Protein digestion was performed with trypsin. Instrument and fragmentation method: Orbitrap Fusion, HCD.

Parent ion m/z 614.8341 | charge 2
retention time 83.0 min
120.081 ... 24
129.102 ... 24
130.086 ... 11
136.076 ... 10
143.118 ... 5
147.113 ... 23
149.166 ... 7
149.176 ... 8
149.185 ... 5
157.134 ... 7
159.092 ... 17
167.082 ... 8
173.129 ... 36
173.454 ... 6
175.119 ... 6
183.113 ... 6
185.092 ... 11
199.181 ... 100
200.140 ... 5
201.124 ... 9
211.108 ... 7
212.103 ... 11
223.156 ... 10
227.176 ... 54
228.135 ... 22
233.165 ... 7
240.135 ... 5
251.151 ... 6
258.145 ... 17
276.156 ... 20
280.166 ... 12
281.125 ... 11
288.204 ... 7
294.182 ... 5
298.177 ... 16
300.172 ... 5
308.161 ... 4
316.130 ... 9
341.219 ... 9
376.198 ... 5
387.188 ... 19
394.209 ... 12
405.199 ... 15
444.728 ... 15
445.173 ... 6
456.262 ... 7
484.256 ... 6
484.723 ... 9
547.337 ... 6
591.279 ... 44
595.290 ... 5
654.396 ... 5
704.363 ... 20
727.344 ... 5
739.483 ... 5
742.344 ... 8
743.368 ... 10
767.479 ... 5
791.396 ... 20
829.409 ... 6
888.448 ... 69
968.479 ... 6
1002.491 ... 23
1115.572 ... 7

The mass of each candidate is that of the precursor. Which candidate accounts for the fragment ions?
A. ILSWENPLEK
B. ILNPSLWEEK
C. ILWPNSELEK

Option B, ILNPSLWEEK. For the b and y ions, the match counts are 6 for A, 12 for B and 5 for C.

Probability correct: 0.99
Annotation: 147.113 y1, 276.156 y2, 405.199 y3, 591.279 y4, 704.363 y5, 791.396 y6, 888.448 y7, 444.728 y7²⁺, 1002.491 y8, 1115.572 y9, 227.176 b2, 341.219 b3, 129.102 y1-H2O, 130.086 y1-NH3, 258.145 y2-H2O, 387.188 y3-H2O, 199.181 a2, 167.082 internal PS-H2O, 173.129 internal SL-CO, 183.113 internal SL-H2O, 185.092 internal PS, 200.140 internal LN-CO, 201.124 internal SL, 212.103 internal NP, 228.135 internal LN, 280.166 internal PSL-H2O, 298.177 internal PSL, 300.172 internal LW, 316.130 internal WE, 445.173 internal WEE, 484.256 internal PSLW, 742.344 internal PSLWEE, 159.092 W immonium